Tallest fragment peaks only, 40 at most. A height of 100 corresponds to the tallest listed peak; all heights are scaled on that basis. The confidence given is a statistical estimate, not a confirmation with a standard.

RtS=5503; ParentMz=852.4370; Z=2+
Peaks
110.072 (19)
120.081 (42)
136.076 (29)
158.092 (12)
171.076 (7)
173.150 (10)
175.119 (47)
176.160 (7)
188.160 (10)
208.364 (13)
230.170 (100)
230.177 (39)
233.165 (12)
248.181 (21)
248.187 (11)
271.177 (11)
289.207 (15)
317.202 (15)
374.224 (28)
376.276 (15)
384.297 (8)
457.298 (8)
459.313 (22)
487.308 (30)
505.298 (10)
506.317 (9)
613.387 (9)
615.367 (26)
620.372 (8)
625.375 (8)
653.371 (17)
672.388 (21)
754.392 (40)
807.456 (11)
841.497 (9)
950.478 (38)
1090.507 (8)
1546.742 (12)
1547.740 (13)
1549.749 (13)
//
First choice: [TMT6plex]-SGLQGYDMSTFIR 0.99
Modified residues: a TMT 6/10/11-plex tag on the N-terminus
Monoisotopic mass: 1702.8551 Da
Precursor error: +2.5 ppm
Share of listed intensity explained: 61%
Bond coverage: 7 of 12
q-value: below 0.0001
Residues whose order the peaks leave open: Y6-D7, M8-I12
Peak identities: 120.081 immonium F, 136.076 immonium Y, 158.092 y1-NH3, 175.119 y1, 230.170 tag ion, 271.177 y2-NH3, 289.207 a1, 317.202 b1, 374.224 b2, 459.313 a3, 487.308 b3, 615.367 b4, 672.388 b5, 754.392 y6, 950.478 b7

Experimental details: Biological source: Homo sapiens. Sample details: run type: fraction series; material: cells; fraction: 6. The digest was prepared with trypsin. Mass spectrometer Q Exactive HF, fragmentation HCD.